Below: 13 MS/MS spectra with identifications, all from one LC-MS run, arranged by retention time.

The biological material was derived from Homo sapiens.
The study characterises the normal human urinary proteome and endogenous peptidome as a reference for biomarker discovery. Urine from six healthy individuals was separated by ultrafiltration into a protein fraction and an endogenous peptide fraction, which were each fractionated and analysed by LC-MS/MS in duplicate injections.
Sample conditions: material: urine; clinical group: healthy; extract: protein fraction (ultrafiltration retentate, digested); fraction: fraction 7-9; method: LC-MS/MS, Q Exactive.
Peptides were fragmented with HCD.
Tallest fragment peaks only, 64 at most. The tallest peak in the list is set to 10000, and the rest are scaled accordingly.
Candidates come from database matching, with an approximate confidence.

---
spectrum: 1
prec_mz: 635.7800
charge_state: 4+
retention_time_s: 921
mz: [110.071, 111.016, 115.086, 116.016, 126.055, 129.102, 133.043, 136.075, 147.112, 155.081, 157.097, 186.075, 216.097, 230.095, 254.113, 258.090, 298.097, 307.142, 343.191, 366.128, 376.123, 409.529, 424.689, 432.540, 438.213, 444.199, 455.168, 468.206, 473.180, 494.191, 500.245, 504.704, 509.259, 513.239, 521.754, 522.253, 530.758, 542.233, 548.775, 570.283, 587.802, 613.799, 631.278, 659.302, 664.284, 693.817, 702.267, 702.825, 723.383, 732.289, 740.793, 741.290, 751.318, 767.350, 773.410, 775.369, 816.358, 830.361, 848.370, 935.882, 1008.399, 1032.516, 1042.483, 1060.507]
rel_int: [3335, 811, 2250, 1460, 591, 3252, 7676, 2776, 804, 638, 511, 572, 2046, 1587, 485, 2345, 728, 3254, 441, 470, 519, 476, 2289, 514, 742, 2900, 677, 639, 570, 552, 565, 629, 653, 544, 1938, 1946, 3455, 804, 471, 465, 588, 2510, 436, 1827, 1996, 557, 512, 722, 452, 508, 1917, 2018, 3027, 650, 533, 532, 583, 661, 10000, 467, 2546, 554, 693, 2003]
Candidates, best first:
* [+43.0058]-GKRPYQEGTPC[+57.0215]SQC[+57.0215]PSGYHC[+57.0215]K | 99%
Protein's organism: Homo sapiens
Ions assigned: [(848.370, "y7"), (133.043, "immonium C(cam)"), (530.758, "b9^2"), (110.071, "immonium H"), (307.142, "y2"), (129.102, "y1-H2O"), (751.318, "y6"), (444.199, "y3"), (136.075, "immonium Y"), (1008.399, "y8"), (258.090, "int PC[+57.0215]"), (424.689, "y7^2"), (216.097, "int SQ"), (741.290, "y12^2 iso1"), (1060.507, "b9"), (664.284, "y5"), (522.253, "b9-NH3^2"), (521.754, "b9-H2O^2"), (740.793, "y12^2"), (659.302, "b11^2"), (230.095, "int PC[+57.0215]-CO"), (147.112, "y1"), (542.233, "int PSGYH"), (298.097, "int HC[+57.0215]"), (702.825, "b12^2"), (830.361, "y7-H2O"), (504.704, "y8^2"), (473.180, "int PC[+57.0215]SQ"), (693.817, "b12-H2O^2"), (1032.516, "a9"), (494.191, "y12^3"), (773.410, "b6"), (702.267, "int PSGYHC[+57.0215]"), (570.283, "b10-H2O^2"), (631.278, "prec-H2O^4")]

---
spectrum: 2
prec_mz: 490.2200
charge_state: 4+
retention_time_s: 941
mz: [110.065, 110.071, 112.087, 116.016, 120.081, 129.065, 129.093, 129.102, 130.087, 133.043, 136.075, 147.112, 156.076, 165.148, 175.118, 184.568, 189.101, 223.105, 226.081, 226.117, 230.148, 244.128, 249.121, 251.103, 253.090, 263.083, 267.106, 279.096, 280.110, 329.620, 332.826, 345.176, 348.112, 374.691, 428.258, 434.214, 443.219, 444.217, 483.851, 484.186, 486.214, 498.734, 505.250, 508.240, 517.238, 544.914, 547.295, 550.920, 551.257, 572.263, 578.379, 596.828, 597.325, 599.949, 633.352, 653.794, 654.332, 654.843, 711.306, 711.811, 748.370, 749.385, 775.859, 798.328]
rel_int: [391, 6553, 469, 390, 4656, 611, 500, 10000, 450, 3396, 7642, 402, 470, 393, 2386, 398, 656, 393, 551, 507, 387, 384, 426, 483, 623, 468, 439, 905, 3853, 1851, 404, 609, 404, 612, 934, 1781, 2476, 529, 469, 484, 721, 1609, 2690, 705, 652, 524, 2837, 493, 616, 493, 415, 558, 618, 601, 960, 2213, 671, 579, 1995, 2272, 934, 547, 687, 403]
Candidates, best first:
* C[+57.0215]FTKDYEEHDKAC[+57.0215]VR | 99%
Protein's organism: Homo sapiens
Ions assigned: [(136.075, "immonium Y"), (110.071, "immonium H"), (120.081, "immonium F"), (280.110, "a2"), (133.043, "a1"), (505.250, "y4"), (443.219, "y7^2"), (175.118, "y1"), (711.811, "y11^2 iso1"), (653.794, "y10^2"), (711.306, "y11^2"), (434.214, "y3"), (498.734, "y8-H2O^2"), (633.352, "y5"), (748.370, "y6"), (279.096, "int DY"), (508.240, "int TKDY"), (517.238, "y12^3"), (253.090, "int HD"), (551.257, "y13^3 iso1"), (374.691, "y6^2"), (345.176, "int TKD"), (599.949, "y14^3"), (572.263, "y9^2"), (550.920, "y13^3"), (251.103, "int DY-CO"), (112.087, "immonium R-NH3"), (267.106, "int EH"), (249.121, "int FT"), (230.148, "int TK"), (244.128, "int KD")]

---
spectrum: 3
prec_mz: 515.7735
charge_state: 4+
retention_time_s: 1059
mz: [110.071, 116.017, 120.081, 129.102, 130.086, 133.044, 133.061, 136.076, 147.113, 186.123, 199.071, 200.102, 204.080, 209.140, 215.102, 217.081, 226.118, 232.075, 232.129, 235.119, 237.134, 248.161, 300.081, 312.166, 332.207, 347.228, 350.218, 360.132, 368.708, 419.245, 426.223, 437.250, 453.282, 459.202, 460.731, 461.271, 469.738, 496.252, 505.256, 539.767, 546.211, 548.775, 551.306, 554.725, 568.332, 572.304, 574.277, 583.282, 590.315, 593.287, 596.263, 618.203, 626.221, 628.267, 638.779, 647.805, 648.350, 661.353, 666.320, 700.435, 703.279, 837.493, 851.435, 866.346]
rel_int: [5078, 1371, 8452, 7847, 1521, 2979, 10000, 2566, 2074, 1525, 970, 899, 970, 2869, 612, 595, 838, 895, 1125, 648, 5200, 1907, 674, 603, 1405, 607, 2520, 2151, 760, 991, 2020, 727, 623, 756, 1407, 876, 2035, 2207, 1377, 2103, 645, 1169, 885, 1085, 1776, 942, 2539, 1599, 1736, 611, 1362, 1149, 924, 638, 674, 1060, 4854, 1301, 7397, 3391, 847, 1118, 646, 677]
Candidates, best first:
* HVISNDVC[+57.0215]AQVHPQKVTK | 99%
Protein's organism: Homo sapiens
Ions assigned: [(129.102, "y1-H2O"), (666.320, "b6"), (237.134, "b2"), (110.071, "immonium H"), (648.350, "y11^2"), (700.435, "y6"), (133.044, "immonium C(cam)"), (209.140, "a2"), (350.218, "b3"), (360.132, "int C[+57.0215]AQ"), (147.113, "y1"), (248.161, "y2"), (568.332, "y10^2"), (130.086, "y1-NH3"), (332.207, "b3-H2O"), (837.493, "y7"), (459.202, "int VC[+57.0215]AQ"), (437.250, "b4"), (453.282, "int PQKV"), (347.228, "y3")]

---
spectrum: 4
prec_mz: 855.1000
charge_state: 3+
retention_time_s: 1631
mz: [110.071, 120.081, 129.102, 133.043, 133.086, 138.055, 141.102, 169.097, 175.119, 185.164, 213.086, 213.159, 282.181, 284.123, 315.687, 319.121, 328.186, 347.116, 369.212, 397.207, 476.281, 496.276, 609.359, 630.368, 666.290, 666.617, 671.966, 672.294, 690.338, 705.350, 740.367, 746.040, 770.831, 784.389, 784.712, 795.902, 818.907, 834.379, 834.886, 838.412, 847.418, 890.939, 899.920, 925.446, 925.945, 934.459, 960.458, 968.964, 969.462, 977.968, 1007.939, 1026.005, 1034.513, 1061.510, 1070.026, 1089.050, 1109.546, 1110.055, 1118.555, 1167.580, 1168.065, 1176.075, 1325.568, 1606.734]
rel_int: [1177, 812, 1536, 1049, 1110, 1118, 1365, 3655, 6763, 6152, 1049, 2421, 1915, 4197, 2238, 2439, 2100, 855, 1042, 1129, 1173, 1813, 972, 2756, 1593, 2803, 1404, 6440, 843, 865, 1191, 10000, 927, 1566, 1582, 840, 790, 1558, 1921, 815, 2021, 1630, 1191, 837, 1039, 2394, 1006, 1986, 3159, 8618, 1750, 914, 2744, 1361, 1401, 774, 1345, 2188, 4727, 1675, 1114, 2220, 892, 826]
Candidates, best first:
* IVDPAISSSGPAGSYRPYDEGLRR | 90%
Protein's organism: Homo sapiens
Ions assigned: [(746.040, "y21^3"), (977.968, "y18^2"), (175.119, "y1"), (185.164, "a2"), (1118.555, "y21^2"), (284.123, "int DPA"), (169.097, "int PA"), (969.462, "y18-NH3^2"), (630.368, "y5"), (1034.513, "y19^2"), (213.159, "b2"), (934.459, "y17^2"), (315.687, "y5^2"), (1176.075, "y22^2"), (1110.055, "y21-H2O^2 iso1"), (328.186, "b3"), (847.418, "y15^2"), (968.964, "y18-H2O^2"), (282.181, "int PAI"), (496.276, "b5"), (890.939, "y16^2"), (1070.026, "y20^2"), (141.102, "int PA-CO"), (1061.510, "y20-NH3^2"), (1109.546, "y21-H2O^2"), (397.207, "int DPAI"), (213.086, "int DP"), (369.212, "int PAIS"), (925.945, "y17-NH3^2"), (609.359, "b6"), (1026.005, "y19-NH3^2"), (925.446, "y17-H2O^2"), (838.412, "y15-H2O^2"), (818.907, "y14^2")]

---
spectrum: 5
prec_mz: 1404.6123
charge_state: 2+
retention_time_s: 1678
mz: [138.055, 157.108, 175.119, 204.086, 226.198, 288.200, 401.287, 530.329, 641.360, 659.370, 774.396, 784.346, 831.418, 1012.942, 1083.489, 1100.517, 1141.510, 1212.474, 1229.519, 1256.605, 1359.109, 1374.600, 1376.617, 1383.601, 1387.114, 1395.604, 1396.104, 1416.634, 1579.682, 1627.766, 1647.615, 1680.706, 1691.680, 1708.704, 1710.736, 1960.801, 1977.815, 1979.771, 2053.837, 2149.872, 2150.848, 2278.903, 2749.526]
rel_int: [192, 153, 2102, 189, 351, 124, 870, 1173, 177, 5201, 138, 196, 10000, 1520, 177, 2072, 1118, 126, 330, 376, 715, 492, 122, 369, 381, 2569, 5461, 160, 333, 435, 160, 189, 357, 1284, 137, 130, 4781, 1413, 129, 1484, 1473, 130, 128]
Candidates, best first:
* FYSEKEC[+57.0215]REYC[+57.0215]GVPGDGDEELLR | 99%
Protein's organism: Homo sapiens
Ions assigned: [(831.418, "y7"), (1396.104, "prec-NH3^2"), (659.370, "y5"), (1977.815, "b16"), (1395.604, "prec-H2O^2"), (175.119, "y1"), (1100.517, "y10"), (1012.942, "y17^2"), (2149.872, "b18"), (1708.704, "b13"), (530.329, "y4"), (1141.510, "y19^2"), (401.287, "y3"), (1256.605, "y12"), (1691.680, "b13-NH3"), (1579.682, "y14"), (1229.519, "b9"), (784.346, "b6"), (1680.706, "a13"), (641.360, "y5-H2O"), (1083.489, "y10-NH3"), (1416.634, "y13"), (157.108, "y1-H2O"), (774.396, "y6"), (1960.801, "b16-NH3"), (2278.903, "b19"), (288.200, "y2")]

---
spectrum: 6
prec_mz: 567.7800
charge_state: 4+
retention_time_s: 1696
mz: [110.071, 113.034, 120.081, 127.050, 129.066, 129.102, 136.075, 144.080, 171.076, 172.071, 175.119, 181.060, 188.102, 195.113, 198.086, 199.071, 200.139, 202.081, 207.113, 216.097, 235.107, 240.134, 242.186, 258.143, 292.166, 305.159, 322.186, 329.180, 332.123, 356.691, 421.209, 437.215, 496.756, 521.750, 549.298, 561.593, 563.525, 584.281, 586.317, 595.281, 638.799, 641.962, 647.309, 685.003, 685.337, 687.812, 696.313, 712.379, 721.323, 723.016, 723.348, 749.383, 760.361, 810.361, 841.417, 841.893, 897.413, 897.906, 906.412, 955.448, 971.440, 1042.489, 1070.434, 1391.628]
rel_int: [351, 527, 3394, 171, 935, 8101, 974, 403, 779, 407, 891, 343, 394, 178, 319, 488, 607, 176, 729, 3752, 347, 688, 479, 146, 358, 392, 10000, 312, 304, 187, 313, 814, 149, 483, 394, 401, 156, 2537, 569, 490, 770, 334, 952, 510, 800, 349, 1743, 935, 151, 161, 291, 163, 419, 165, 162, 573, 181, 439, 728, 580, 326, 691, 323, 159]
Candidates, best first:
* TNIKEYKDSFSNEKFDFR | 99%
Protein's organism: Homo sapiens
Ions assigned: [(322.186, "y2"), (216.097, "b2"), (120.081, "immonium F"), (584.281, "y4"), (696.313, "y11^2"), (136.075, "immonium Y"), (647.309, "y15^3"), (712.379, "y5"), (175.119, "y1"), (437.215, "y3"), (685.337, "y16^3 iso1"), (638.799, "y10^2"), (207.113, "int SF-CO"), (906.412, "y14^2"), (1042.489, "y8"), (240.134, "int KE-H2O"), (841.893, "y13^2"), (586.317, "b5"), (685.003, "y16^3"), (595.281, "y9^2"), (199.071, "b2-NH3"), (521.750, "y8^2"), (242.186, "int IK"), (897.906, "y14-NH3^2"), (760.361, "y12^2"), (561.593, "y13^3"), (188.102, "a2"), (549.298, "int KEYK"), (305.159, "y2-NH3"), (292.166, "int YK"), (235.107, "int SF"), (198.086, "b2-H2O"), (421.209, "y6^2"), (329.180, "b3"), (723.348, "y17^3 iso1"), (356.691, "y5^2"), (897.413, "y14-H2O^2"), (202.081, "int SN"), (749.383, "b6"), (841.417, "y6"), (723.016, "y17^3"), (1391.628, "y11"), (563.525, "prec-NH3^4"), (496.756, "b8^2"), (258.143, "int KE")]

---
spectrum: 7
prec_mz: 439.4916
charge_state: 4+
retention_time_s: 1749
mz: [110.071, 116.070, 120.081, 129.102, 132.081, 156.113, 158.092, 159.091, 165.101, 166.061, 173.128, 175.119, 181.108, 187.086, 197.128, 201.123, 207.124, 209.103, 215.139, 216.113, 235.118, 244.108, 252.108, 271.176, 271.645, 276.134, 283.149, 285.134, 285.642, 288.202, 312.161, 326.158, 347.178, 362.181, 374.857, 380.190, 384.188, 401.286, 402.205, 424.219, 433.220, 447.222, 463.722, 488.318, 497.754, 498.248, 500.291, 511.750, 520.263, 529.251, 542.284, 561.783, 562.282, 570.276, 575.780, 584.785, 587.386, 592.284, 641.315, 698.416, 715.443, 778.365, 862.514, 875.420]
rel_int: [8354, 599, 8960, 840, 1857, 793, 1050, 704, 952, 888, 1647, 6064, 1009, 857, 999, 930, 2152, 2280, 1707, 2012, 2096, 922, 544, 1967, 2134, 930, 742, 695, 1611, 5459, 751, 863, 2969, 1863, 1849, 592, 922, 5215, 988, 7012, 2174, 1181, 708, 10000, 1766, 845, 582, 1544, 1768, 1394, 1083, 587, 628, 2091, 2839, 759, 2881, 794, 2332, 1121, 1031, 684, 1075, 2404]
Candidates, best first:
* ELHAHAPHFQVSLLR | 99%
Protein's organism: Homo sapiens
Ions assigned: [(488.318, "y4"), (120.081, "immonium F"), (110.071, "immonium H"), (175.119, "y1"), (288.202, "y2"), (401.286, "y3"), (587.386, "y5"), (575.780, "b10-H2O^2"), (875.420, "b8-H2O"), (641.315, "b6-H2O"), (209.103, "int HA"), (433.220, "b4-H2O"), (207.124, "int PH-CO"), (235.118, "int PH"), (570.276, "b5-H2O"), (271.176, "y2-NH3"), (362.181, "b3-H2O"), (215.139, "a2"), (173.128, "int SL-CO"), (285.642, "b5-H2O^2"), (511.750, "b9-H2O^2"), (447.222, "b8^2"), (698.416, "y6-NH3"), (862.514, "y7"), (158.092, "y1-NH3"), (715.443, "y6"), (181.108, "int HA-CO"), (276.134, "int FQ"), (201.123, "int SL"), (584.785, "b10^2"), (285.134, "int HF"), (380.190, "b3"), (500.291, "y8^2")]

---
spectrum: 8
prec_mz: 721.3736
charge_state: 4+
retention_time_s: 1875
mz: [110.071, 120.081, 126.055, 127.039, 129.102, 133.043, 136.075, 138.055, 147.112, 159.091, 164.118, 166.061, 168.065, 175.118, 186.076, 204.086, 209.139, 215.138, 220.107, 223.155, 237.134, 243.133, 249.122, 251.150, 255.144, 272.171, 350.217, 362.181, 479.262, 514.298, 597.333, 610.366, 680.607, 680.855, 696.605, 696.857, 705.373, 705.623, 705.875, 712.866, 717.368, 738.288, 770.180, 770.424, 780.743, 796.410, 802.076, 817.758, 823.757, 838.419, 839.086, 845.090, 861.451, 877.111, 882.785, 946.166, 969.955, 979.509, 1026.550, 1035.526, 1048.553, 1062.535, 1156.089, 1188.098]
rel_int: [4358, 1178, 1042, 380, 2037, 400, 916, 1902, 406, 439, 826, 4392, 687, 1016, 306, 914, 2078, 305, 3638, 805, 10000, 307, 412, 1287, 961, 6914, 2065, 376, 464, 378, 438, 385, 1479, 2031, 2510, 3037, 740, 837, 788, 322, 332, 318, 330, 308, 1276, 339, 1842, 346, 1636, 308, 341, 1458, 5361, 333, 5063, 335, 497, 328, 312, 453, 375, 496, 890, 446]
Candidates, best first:
* VHLEPVRIPHWERGEESAVM[+15.9949]LEPR | 90%
Protein's organism: Homo sapiens
Ions assigned: [(237.134, "b2"), (272.171, "y2"), (882.785, "y22^3"), (110.071, "immonium H"), (696.857, "y23^4 iso1"), (696.605, "y23^4"), (209.139, "a2"), (350.217, "b3"), (802.076, "y20^3"), (845.090, "y21^3"), (251.150, "int HL"), (175.118, "y1"), (255.144, "y2-NH3"), (705.623, "prec-CH4SO^4 iso1"), (223.155, "int HL-CO"), (705.875, "prec-CH4SO^4 iso2"), (705.373, "prec-CH4SO^4"), (969.955, "y16^2"), (479.262, "b4"), (159.091, "immonium W"), (597.333, "y5-CH4SO"), (514.298, "y4"), (243.133, "int LE"), (215.138, "int LE-CO")]

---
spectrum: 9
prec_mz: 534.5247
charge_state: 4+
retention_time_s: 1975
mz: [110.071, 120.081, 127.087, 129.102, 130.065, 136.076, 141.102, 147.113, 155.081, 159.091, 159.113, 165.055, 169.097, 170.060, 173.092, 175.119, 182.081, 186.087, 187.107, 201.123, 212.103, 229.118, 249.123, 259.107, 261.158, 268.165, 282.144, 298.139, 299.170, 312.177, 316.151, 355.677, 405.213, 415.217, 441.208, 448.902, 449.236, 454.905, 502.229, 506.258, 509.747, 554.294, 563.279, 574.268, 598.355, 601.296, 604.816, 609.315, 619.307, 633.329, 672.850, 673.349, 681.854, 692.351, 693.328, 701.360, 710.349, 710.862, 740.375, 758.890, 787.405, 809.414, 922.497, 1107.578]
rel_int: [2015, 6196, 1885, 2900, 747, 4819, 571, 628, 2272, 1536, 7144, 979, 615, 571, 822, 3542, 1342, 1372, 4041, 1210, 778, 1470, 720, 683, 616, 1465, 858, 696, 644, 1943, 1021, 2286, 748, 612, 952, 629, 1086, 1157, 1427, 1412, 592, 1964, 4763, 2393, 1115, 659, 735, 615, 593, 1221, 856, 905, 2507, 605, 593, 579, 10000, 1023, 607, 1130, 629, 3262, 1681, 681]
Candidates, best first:
* VSVEFGPGPGTGQLVFGGHHR | 99%
Protein's organism: Homo sapiens
Ions assigned: [(710.349, "y6"), (159.113, "a2"), (120.081, "immonium F"), (563.279, "y5"), (187.107, "b2"), (175.119, "y1"), (809.414, "y7"), (681.854, "y13^2"), (355.677, "y6^2"), (155.081, "int GP"), (110.071, "immonium H"), (554.294, "y10^2"), (312.177, "y2"), (127.087, "int GP-CO"), (922.497, "y8"), (229.118, "int VE"), (268.165, "b3-H2O"), (506.258, "y4"), (186.087, "int GQ"), (633.329, "y12^2"), (201.123, "int VE-CO"), (454.905, "y13^3"), (758.890, "y15^2"), (449.236, "y3"), (316.151, "int SVE"), (441.208, "int PGTGQ"), (673.349, "y13-H2O^2 iso1"), (282.144, "y5^2"), (672.850, "y13-H2O^2"), (212.103, "int GPG"), (405.213, "y7^2"), (604.816, "y11^2"), (298.139, "int SVE-H2O"), (1107.578, "y10"), (601.296, "b6-H2O"), (299.170, "int GQL"), (787.405, "y16^2"), (169.097, "b2-H2O"), (415.217, "b4"), (619.307, "b6"), (701.360, "y14-H2O^2")]

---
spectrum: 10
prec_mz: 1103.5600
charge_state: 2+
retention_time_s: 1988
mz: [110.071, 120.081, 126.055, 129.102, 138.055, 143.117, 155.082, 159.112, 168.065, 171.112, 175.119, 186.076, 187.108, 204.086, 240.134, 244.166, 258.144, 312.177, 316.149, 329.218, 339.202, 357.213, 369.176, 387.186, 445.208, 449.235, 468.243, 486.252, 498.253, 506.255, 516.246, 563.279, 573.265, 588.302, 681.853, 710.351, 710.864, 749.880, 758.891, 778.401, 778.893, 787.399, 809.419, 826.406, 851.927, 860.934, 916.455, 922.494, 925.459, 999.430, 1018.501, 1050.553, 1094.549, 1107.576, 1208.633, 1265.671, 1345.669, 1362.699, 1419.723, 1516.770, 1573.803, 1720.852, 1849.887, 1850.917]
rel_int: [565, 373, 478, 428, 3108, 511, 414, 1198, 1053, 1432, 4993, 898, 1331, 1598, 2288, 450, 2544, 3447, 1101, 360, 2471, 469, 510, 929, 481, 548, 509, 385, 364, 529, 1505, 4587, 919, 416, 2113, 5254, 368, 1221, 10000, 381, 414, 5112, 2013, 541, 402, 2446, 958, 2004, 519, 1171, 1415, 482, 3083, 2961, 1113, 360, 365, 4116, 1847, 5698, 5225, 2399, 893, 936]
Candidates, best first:
* AVSVEFGPGPGTGQLVFGGHHR | 99%
Protein's organism: Homo sapiens
Ions assigned: [(758.891, "y15^2"), (1516.770, "y15"), (710.351, "y6"), (1573.803, "y16"), (787.399, "b8"), (175.119, "y1"), (563.279, "y5"), (1362.699, "y13"), (312.177, "y2"), (1094.549, "prec-H2O^2"), (1107.576, "y10"), (258.144, "b3"), (339.202, "b4-H2O"), (860.934, "y17^2"), (1720.852, "y17"), (240.134, "b3-H2O"), (681.853, "y13^2"), (809.419, "y7"), (922.494, "y8"), (1419.723, "y14"), (171.112, "b2"), (1018.501, "y20^2"), (187.108, "int VS"), (749.880, "y15-H2O^2"), (159.112, "int VS-CO"), (1208.633, "y11"), (316.149, "int SVE"), (916.455, "y18-H2O^2"), (1849.887, "y18"), (110.071, "immonium H"), (449.235, "y3"), (826.406, "b9-H2O"), (506.255, "y4"), (925.459, "y18^2"), (143.117, "a2"), (468.243, "b5-H2O"), (1050.553, "y9"), (357.213, "b4"), (155.082, "int GP"), (778.893, "y16-NH3^2"), (851.927, "y17-H2O^2"), (486.252, "b5"), (778.401, "y16-H2O^2"), (120.081, "immonium F"), (1345.669, "y13-NH3"), (329.218, "a4")]

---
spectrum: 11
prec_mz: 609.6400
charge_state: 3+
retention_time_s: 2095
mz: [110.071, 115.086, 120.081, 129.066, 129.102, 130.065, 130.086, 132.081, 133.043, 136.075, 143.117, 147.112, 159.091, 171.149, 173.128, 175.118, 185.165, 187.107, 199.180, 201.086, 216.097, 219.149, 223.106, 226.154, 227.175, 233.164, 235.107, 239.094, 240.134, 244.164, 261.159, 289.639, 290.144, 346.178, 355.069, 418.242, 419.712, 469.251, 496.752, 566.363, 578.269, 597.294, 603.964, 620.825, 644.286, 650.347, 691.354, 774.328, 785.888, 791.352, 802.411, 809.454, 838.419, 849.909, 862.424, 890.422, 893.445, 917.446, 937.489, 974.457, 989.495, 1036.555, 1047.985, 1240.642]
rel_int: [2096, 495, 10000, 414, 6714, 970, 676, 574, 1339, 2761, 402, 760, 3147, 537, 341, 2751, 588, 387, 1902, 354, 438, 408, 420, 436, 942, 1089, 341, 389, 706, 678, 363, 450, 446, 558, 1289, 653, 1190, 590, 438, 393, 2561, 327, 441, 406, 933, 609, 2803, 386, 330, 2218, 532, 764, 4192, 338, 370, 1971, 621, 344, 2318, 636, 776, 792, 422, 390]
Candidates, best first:
* KEEAEGFVVFLC[+57.0215]KDR | 99%
Protein's organism: Homo sapiens
Ions assigned: [(120.081, "immonium F"), (838.419, "y6"), (691.354, "y5"), (175.118, "y1"), (578.269, "y4"), (937.489, "y7"), (791.352, "b7"), (890.422, "b8"), (133.043, "immonium C(cam)"), (419.712, "y6^2"), (233.164, "int FL-CO"), (644.286, "b6"), (1036.555, "y8"), (989.495, "b9"), (240.134, "b2-H2O"), (418.242, "y3"), (469.251, "y7^2"), (346.178, "y5^2"), (289.639, "y4^2"), (290.144, "y2"), (603.964, "prec-NH3^3"), (620.825, "y10^2"), (1240.642, "y10"), (774.328, "b7-NH3"), (862.424, "a8"), (261.159, "int FL"), (201.086, "int EA"), (849.909, "y14^2")]

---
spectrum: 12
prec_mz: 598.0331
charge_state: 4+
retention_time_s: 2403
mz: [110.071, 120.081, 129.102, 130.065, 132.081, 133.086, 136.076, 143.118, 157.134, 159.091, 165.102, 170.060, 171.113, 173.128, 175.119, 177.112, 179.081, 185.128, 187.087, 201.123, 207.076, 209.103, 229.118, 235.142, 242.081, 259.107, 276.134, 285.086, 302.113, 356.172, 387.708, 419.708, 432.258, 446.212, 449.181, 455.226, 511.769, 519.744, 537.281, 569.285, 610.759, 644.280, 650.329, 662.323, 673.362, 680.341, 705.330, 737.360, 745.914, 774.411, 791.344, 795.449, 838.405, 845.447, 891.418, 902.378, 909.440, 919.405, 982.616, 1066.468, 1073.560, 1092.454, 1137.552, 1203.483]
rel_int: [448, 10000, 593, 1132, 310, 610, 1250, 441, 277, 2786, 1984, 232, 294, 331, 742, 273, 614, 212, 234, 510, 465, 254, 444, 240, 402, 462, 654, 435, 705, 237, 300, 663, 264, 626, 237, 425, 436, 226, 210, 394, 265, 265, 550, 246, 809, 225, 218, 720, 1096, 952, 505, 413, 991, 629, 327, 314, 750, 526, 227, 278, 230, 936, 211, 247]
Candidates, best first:
* FQGDREWFWDLATGTM[+15.9949]KER | 99%
Protein's organism: Homo sapiens
Ions assigned: [(120.081, "immonium F"), (159.091, "immonium W"), (838.405, "y7"), (774.411, "y7-CH4SO"), (673.362, "y6-CH4SO"), (909.440, "y8"), (175.119, "y1"), (737.360, "y6"), (302.113, "int WD"), (419.708, "y7^2"), (276.134, "b2"), (845.447, "y8-CH4SO"), (919.405, "b7"), (201.123, "int DL-CO"), (259.107, "b2-NH3"), (229.118, "int DL"), (511.769, "y9^2"), (455.226, "y8^2"), (569.285, "y10^2"), (902.378, "b7-NH3"), (387.708, "y7-CH4SO^2"), (1066.468, "b8"), (157.134, "int LA-CO"), (432.258, "y3"), (662.323, "y11^2"), (449.181, "int FWD"), (1073.560, "y10-CH4SO"), (680.341, "y5"), (705.330, "y17^3"), (185.128, "int LA"), (1137.552, "y10"), (537.281, "y10-CH4SO^2")]

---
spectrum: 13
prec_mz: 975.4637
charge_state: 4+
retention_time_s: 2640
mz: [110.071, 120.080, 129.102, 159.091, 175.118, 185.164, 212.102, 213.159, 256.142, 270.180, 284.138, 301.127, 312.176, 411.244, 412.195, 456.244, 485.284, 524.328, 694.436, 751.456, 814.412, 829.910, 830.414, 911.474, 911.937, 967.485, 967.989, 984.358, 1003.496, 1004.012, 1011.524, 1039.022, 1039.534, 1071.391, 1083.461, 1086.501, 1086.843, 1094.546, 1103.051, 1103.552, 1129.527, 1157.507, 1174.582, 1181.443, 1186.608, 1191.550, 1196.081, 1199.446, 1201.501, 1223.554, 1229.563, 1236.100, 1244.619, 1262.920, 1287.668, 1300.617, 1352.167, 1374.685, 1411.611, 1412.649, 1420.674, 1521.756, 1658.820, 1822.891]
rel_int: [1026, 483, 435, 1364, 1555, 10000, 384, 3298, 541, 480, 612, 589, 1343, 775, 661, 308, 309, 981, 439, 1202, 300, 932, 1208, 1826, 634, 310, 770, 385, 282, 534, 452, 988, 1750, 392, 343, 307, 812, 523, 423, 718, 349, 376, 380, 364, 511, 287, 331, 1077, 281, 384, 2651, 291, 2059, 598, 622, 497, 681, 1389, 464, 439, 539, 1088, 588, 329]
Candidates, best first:
* IVGGWEC[+57.0215]EQHSQPWQAALYHFSTFQC[+57.0215]GGILVHR | 99%
Protein's organism: Homo sapiens
Ions assigned: [(185.164, "a2"), (213.159, "b2"), (1229.563, "y31^3"), (1244.619, "y21^2"), (911.474, "y8"), (1039.534, "y9"), (175.118, "y1"), (1374.685, "y12"), (159.091, "immonium W"), (312.176, "y2"), (830.414, "y14^2 iso1"), (751.456, "y7"), (1521.756, "y13"), (110.071, "immonium H"), (1039.022, "y18^2"), (524.328, "y4"), (829.910, "y14^2"), (1086.843, "y27^3 iso1"), (411.244, "y3"), (967.989, "y16^2"), (1103.552, "y19^2 iso1"), (1352.167, "y23^2"), (412.195, "int QPW"), (1287.668, "y11"), (284.138, "int PW"), (301.127, "int YH"), (1658.820, "y14"), (256.142, "int PW-CO"), (1420.674, "y24^2"), (1094.546, "y19-NH3^2"), (1186.608, "y10"), (120.080, "immonium F"), (270.180, "b3"), (1411.611, "b12"), (694.436, "y6"), (1103.051, "y19^2"), (1129.527, "y28^3"), (1196.081, "y20^2"), (456.244, "y8^2"), (1086.501, "y27^3"), (1236.100, "y21-NH3^2"), (1191.550, "y29^3"), (1003.496, "y17^2")]